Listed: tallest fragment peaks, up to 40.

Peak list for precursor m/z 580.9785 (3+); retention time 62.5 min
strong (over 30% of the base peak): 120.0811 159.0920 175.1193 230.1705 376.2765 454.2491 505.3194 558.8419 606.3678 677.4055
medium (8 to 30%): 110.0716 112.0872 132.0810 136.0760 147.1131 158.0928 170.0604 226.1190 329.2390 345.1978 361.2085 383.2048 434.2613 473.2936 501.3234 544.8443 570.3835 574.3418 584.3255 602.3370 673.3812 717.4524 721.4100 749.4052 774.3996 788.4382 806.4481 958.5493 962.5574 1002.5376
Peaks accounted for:
376.2765  y1
505.3194  y2
606.3678  y3
677.4055  y4
806.4481  y5
473.2936  b2
602.3370  b3
749.4052  b4
788.4382  y5-H2O
584.3255  b3-H2O
574.3418  a3
721.4100  a4
120.0811  imm. F
159.0920  imm. W
230.1705  tag ion
ID: DK(tmt)EFWEATEK(tmt) (confidence 99%)
Elemental formula: C74[13C]8H123N15[15N]2O24
Error: +0.0 ppm
Intensity explained: 54%
Bond coverage: 8 of 9
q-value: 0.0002
Protein match: Eukaryotic translation initiation factor 3 subunit A (eIF3a, Q9VN25)
Organism: Drosophila melanogaster

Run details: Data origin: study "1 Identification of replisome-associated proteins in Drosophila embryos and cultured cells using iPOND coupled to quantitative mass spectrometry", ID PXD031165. The material is from Drosophila melanogaster. Experimental condition: extract: iPOND streptavidin pull-down of EdU-labelled nascent chromatin; multiplexed conditions: EdU pulse and thymidine chase replicates. Enzymatic digestion was performed using trypsin. Fragmentation technique: HCD.